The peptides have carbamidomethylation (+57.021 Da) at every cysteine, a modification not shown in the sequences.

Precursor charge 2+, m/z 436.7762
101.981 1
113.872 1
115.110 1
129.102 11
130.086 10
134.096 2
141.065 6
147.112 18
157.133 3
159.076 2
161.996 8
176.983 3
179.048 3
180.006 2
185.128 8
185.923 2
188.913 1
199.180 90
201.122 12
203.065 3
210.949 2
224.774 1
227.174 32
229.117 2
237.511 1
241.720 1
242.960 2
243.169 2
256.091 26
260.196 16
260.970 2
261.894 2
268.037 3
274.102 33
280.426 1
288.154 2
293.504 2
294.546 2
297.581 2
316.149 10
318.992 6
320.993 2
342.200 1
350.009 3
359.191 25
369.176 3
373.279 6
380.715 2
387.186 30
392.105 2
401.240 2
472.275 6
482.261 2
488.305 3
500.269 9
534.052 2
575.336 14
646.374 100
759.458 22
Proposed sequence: LLASDIIK, probability 98%
Formula: C40H73N9O12; Precursor mass error: -0.0 ppm; Backbone bonds with an ion: 7 of 7; Organism: Brugia malayi; Neutral mass: 871.538 Da; Order not fixed by the main ion series: none
Fragment annotation:
101.981 1 none
113.872 1 none
115.110 1 none
129.102 11 y1-H2O
130.086 10 y1-NH3
134.096 2 none
141.065 6 internal AS-H2O
147.112 18 y1
157.133 3 internal LA-CO
159.076 2 internal AS
161.996 8 none
176.983 3 none
179.048 3 none
180.006 2 none
185.128 8 internal LA
185.923 2 none
188.913 1 none
199.180 90 a2
201.122 12 internal DI-CO
203.065 3 internal SD
210.949 2 none
224.774 1 none
227.174 32 b2
229.117 2 internal DI
237.511 1 none
241.720 1 none
242.960 2 none
243.169 2 y2-NH3
256.091 26 internal ASD-H2O
260.196 16 y2
260.970 2 none
261.894 2 none
268.037 3 none
274.102 33 internal ASD
280.426 1 none
288.154 2 none
293.504 2 none
294.546 2 none
297.581 2 none
316.149 10 internal SDI
318.992 6 none
320.993 2 none
342.200 1 internal DII
350.009 3 none
359.191 25 none
369.176 3 none
373.279 6 y3
380.715 2 none
387.186 30 internal LASD
392.105 2 none
401.240 2 none
472.275 6 a5
482.261 2 b5-H2O
488.305 3 y4
500.269 9 b5
534.052 2 none
575.336 14 y5
646.374 100 y6
759.458 22 y7

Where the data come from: The sample analysed here came from Brugia malayi. Conditions of this sample: material: whole worms; time: adult female; treatment: PNGase F deglycosylation in 18O water; extract: total tryptic peptides (no enrichment). Digestion of the proteins employed trypsin. The fragmentation method was HCD, and the measurements were made on Q Exactive.